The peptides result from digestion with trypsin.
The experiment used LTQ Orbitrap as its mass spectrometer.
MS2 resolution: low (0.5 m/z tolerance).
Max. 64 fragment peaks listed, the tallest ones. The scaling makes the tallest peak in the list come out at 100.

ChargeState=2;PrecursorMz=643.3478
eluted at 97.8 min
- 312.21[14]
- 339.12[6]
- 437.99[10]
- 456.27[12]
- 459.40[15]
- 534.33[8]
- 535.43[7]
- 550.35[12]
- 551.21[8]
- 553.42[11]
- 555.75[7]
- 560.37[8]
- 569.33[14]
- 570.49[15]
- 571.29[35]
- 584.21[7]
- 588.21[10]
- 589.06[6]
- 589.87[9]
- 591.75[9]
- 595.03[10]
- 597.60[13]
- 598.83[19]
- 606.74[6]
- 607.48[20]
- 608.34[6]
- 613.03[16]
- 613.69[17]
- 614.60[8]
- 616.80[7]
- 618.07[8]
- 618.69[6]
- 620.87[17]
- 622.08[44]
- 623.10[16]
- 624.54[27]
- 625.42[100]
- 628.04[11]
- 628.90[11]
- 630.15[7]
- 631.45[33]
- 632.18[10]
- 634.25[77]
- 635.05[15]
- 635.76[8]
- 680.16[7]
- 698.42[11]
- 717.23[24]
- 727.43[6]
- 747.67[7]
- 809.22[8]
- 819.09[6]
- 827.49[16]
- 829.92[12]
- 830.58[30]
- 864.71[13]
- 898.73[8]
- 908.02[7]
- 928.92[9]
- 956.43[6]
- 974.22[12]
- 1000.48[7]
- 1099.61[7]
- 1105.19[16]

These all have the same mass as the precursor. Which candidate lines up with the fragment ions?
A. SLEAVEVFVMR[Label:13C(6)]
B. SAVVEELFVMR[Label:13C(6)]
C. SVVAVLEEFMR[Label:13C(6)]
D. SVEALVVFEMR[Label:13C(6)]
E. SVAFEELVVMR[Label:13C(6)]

C, peptide SVVAVLEEFMR[Label:13C(6)]. Series b and y, matched ions: 5 for A, 3 for B, 14 for C, 7 for D and 7 for E.

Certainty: 99%
Identified fragments: 312.21 [y2], 339.12 [b4-H2O], 456.27 [b5], 459.40 [y3], 550.35 [y9^2+], 569.33 [b6], 571.29 [y4-NH3], 588.21 [y4], 634.25 [prec-H2O^2+], 698.42 [b7], 717.23 [y5], 827.49 [b8], 830.58 [y6], 956.43 [b9-H2O], 1000.48 [y8], 1099.61 [y9]